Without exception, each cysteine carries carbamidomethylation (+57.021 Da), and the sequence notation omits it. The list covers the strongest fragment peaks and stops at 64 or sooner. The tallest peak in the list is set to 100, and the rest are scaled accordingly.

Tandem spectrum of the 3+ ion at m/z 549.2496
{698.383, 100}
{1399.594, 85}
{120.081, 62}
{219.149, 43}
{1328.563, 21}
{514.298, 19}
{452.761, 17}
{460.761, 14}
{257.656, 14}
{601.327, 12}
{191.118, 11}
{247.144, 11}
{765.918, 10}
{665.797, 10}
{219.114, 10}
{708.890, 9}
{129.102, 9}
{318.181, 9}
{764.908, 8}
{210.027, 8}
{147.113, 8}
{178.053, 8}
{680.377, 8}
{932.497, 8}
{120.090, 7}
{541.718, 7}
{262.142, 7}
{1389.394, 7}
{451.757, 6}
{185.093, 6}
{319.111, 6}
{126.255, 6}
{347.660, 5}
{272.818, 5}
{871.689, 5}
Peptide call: FVAFVDKCCAADDK
Confidence: 65%
Could also be: another sequence or form, probability 35%
Fragment ions:
  147.11 y1
  262.14 y2
  541.72 y9++
  1328.56 y11
  1399.59 y12
  247.14 b2
  318.18 b3
  129.10 y1-H2O
  219.15 a2
  191.12 int(AF-CO)
  219.11 int(AF)
  120.08 imm(F)

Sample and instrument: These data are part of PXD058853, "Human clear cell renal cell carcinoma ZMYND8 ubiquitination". The sample originates from Homo sapiens. Sample details: strain: HEK293T; material: cell lysate immunoprecipitate; genotype: overexpression of tagged ZMYND8, ubiquitin and SPOP. The digest was prepared with trypsin. Spectra were acquired on LTQ Orbitrap Elite. The peak lists were processed by MaxQuant, which moves fragments of known charge to their 1+ m/z.